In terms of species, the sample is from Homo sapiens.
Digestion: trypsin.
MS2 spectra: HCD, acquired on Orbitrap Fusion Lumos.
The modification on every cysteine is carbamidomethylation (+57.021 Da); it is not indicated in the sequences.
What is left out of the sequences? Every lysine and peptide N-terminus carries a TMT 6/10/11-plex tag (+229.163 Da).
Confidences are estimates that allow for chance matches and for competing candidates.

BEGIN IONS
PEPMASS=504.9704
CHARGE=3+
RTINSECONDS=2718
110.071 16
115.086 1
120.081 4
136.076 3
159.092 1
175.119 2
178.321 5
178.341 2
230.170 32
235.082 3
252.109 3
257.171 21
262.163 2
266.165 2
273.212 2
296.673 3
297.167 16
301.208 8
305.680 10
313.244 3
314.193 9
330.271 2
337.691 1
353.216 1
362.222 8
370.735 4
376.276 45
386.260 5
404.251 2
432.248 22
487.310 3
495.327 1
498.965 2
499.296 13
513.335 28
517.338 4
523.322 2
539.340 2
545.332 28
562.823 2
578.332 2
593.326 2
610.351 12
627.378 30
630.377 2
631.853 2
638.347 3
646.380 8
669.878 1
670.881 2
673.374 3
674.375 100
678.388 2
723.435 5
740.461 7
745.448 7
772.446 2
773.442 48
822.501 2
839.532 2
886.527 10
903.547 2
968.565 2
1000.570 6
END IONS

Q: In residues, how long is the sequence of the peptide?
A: 9 residues in total.

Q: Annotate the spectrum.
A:
376.28	y1
513.34	y2
257.17	y2²⁺
627.38	y3
314.19	y3²⁺
740.46	y4
370.74	y4²⁺
839.53	y5
968.57	y6
301.21	b1
432.25	b2
545.33	b3
674.38	b4
773.44	b5
886.53	b6
1000.57	b7
495.33	y2-H2O
610.35	y3-NH3
305.68	y3-NH3²⁺
723.44	y4-NH3
362.22	y4-NH3²⁺
822.50	y5-NH3
273.21	a1
404.25	a2
517.34	a3
646.38	a4
745.45	a5
498.97	parent-H2O³⁺
499.30	parent-NH3³⁺
252.11	int(NH)
110.07	immonium H
230.17	tag ion

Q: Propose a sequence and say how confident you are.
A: AMIEVINHK
Posterior probability: 99%

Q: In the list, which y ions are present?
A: y1, y2, y3, y4, y5 and y6.